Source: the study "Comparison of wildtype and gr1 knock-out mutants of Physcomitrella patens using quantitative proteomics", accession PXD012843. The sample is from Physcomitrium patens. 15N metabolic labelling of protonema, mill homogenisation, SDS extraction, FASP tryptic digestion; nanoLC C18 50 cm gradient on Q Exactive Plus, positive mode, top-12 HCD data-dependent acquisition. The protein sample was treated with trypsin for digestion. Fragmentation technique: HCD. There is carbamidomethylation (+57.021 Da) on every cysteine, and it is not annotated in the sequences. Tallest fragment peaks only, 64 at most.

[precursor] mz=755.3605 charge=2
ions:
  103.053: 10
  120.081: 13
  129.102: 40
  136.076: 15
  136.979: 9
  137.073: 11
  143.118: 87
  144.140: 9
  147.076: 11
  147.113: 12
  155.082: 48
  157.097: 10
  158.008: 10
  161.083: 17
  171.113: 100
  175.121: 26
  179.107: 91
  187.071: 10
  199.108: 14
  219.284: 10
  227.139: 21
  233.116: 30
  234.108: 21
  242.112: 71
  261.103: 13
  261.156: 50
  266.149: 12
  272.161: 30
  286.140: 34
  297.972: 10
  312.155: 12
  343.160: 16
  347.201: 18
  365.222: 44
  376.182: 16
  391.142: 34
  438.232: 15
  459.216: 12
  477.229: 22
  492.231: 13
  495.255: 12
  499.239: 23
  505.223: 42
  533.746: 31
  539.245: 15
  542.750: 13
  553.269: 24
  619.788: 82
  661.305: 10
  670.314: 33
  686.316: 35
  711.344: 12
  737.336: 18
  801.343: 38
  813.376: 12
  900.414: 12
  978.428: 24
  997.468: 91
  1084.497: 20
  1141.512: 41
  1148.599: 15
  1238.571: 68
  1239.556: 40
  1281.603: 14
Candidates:
  GITPGSPVDFYDNK - strong
Calculated monoisotopic mass: 1508.7147 Da; Precursor mass error: -5.5 ppm; Bonds covered: 12 of 13; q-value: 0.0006; From protein: NAD-dependent epimerase/dehydratase domain-containing protein (LOC112290929, A0A7I4AQC6); Observed mass: 1508.706 Da
Peak labels: 120.081 imm F; 129.102 y1-H2O; 136.076 imm Y; 143.118 a2; 147.113 y1; 155.082 internal-PG; 171.113 b2; 199.108 internal-TP; 242.112 internal-PGS; 261.156 y2; 272.161 b3; 312.155 internal-PVD; 343.160 internal-TPGS; 376.182 y3; 438.232 internal-PGSPV; 495.255 b6-H2O; 499.239 y8++; 533.746 y9-H2O++; 539.245 y4; 542.750 y9++; 619.788 y11++; 661.305 y12-H2O++; 670.314 y12++; 686.316 y5; 801.343 y6; 900.414 y7; 997.468 y8; 1084.497 y9; 1141.512 y10; 1238.571 y11